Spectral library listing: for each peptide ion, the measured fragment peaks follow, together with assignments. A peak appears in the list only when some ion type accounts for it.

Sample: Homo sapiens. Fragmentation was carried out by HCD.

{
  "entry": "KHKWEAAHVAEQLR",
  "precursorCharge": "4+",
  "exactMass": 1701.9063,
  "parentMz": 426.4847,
  "peakList": [[110.072, 999, "immonium H"], [616.342, 600, "y5+"], [545.305, 253, "y4+"], [175.119, 218, "y1+"], [715.411, 216, "y6+"], [159.092, 142, "immonium W"], [416.263, 139, "y3+"], [266.162, 104, "b2+"], [494.760, 96, "b8++"], [249.135, 95, "b2-NH3+"], [158.093, 90, "y1-NH3+"], [399.235, 71, "y3-NH3+"], [486.247, 66, "b8-NH3++"], [288.203, 61, "y2+"], [237.135, 55, "internal-HV"], [101.071, 53, "immonium Q"], [280.141, 52, "internal-AAH"], [209.104, 51, "internal-AH"], [852.468, 50, "y7+"], [248.151, 48, "b2-H2O+"], [271.177, 48, "y2-NH3+"], [329.146, 47, "internal-AEQ"], [173.092, 46, "internal-EA-CO"], [201.087, 42, "internal-EA"], [209.140, 40, "internal-HV-CO"], [599.315, 40, "y5-NH3+"], [527.295, 39, "y4-H2O+"], [102.055, 39, "immonium E"], [316.130, 36, "internal-WE"], [112.087, 34, "immonium R-NH3"], [240.098, 31, "internal-EQ-H2O"], [387.167, 30, "internal-WEA"], [258.109, 30, "internal-EQ"]]
}
Confidence: very high

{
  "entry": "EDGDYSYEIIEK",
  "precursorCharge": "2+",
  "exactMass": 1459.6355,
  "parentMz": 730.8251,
  "peakList": [[136.075, 999, "immonium Y"], [227.065, 473, "b2-H2O+"], [881.457, 373, "y7+"], [258.144, 366, "y2-H2O+"], [147.112, 363, "y1+"], [399.113, 344, "b4-H2O+"], [276.155, 322, "y2+"], [380.144, 320, "internal-SYE"], [389.239, 300, "y3+"], [129.102, 283, "y1-H2O+"], [251.102, 235, "internal-YS"], [794.428, 231, "y6+"], [102.055, 231, "a1+"], [502.323, 196, "y4+"], [217.082, 187, "a2+"], [130.086, 177, "y1-NH3+"], [493.229, 170, "internal-SYEI"], [293.113, 153, "internal-YE"], [631.363, 143, "y5+"], [1044.521, 139, "y8+"], [173.055, 137, "internal-DG"], [243.134, 137, "internal-EI"], [284.086, 134, "b3-H2O+"], [245.076, 127, "b2+"], [223.107, 104, "internal-YS-CO"], [406.195, 103, "internal-YEI"], [288.081, 78, "internal-DGD"], [215.139, 76, "internal-EI-CO"], [543.205, 61, "internal-YSYE"], [417.123, 56, "b4+"], [145.061, 45, "internal-DG-CO"], [649.205, 44, "b6-H2O+"], [356.216, 43, "internal-EII"], [562.179, 27, "b5-H2O+"], [613.355, 26, "y5-H2O+"], [199.180, 23, "internal-II-CO"], [227.175, 23, "internal-II"]]
}
Confidence: very high

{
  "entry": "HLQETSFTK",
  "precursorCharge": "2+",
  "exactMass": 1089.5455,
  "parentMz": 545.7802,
  "peakList": [[110.072, 999, "immonium H"], [251.151, 610, "b2+"], [223.156, 574, "a2+"], [147.113, 454, "y1+"], [129.103, 430, "y1-H2O+"], [840.411, 315, "y7+"], [120.081, 307, "immonium F"], [130.087, 306, "y1-NH3+"], [953.497, 240, "y8+"], [248.161, 231, "y2+"], [823.388, 178, "y7-NH3+"], [536.776, 127, "precursor-H2O++"], [361.199, 125, "b3-H2O+"], [678.322, 105, "b6-H2O+"], [583.309, 82, "y5+"], [696.334, 78, "b6+"], [712.353, 77, "y6+"], [822.402, 73, "y7-H2O+"], [843.403, 73, "b7+"], [395.231, 70, "y3+"], [230.150, 69, "y2-H2O+"], [482.261, 63, "y4+"], [508.253, 58, "b4+"], [101.071, 56, "immonium Q"], [258.109, 55, "internal-QE"], [944.457, 51, "b8+"], [609.299, 44, "b5+"], [926.442, 43, "b8-H2O+"], [379.210, 41, "b3+"], [339.665, 38, "b6-H2O++"], [102.056, 36, "immonium E"], [815.402, 34, "a7+"], [591.289, 33, "b5-H2O+"], [242.151, 32, "internal-LQ"]]
}
Confidence: very high

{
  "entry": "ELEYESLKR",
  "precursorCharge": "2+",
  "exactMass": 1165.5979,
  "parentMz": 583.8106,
  "peakList": [[503.334, 999, "y4+"], [215.141, 998, "a2+"], [795.443, 912, "y6+"], [632.378, 779, "y5+"], [175.120, 635, "y1+"], [924.487, 614, "y7+"], [136.077, 565, "immonium Y"], [225.125, 415, "b2-H2O+"], [354.169, 283, "b3-H2O+"], [243.136, 261, "b2+"], [293.115, 235, "internal-EY"], [453.740, 185, "y7-H2O++"], [303.217, 178, "y2+"], [265.121, 176, "internal-EY-CO"], [574.804, 156, "precursor-H2O++"], [416.301, 155, "y3+"], [398.223, 140, "y6++"], [906.481, 139, "y7-H2O+"], [614.364, 97, "y5-H2O+"], [275.105, 83, "internal-EY-H2O"], [486.310, 74, "y4-NH3+"], [372.178, 55, "b3+"], [158.094, 53, "y1-NH3+"], [778.419, 53, "y6-NH3+"], [517.237, 51, "b4-H2O+"]]
}
Confidence: very high